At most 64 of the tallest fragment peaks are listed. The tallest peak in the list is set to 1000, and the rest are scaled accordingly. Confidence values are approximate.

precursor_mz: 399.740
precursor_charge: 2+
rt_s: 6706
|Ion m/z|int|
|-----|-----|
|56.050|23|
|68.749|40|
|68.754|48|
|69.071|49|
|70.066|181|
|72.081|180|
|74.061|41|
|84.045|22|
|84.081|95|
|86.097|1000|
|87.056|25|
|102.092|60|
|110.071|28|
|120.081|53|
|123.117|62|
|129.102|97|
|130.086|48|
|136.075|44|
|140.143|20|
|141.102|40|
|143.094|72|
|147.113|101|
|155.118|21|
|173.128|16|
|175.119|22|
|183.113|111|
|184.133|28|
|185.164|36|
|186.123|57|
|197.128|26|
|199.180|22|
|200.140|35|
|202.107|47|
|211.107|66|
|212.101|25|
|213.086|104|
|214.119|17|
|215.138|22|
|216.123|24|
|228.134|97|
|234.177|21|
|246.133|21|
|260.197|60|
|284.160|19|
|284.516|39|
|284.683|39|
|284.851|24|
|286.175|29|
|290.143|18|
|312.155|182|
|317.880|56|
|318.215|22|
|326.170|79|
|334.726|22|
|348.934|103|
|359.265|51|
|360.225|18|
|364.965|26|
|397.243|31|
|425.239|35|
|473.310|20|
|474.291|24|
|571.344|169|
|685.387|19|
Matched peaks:
86.097,imm(L/I)
312.155,int(PDV)
70.066,imm(P)
72.081,imm(V)
571.344,y5
213.086,int(PD)
147.113,y1
228.134,b2
129.102,y1-H2O
84.081,imm(K-NH3)
211.107,b2-NH3
260.197,y2
359.265,y3
130.086,y1-NH3
200.140,a2
425.239,int(PDVL)
286.175,y5^2+
212.101,int(NP)
87.056,imm(N)
474.291,y4
685.387,y6
Candidate sequences:
- INPDVLK [99%]
PTMs: none | Chemical formula: C36H63N9O11 | Calculated mass: 797.4647 Da | Matched intensity: 62% | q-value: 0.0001 | From protein: Acyl carrier protein (ndufab1b, F1QCE9) | Position in protein: 90-96 | Observed mass: 797.465 Da | Order taken from the database: none

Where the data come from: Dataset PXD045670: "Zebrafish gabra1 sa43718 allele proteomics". The sample is from Danio rerio. The sample: material: whole brain homogenate. For digestion, trypsin was used. The instrument used was Q Exactive.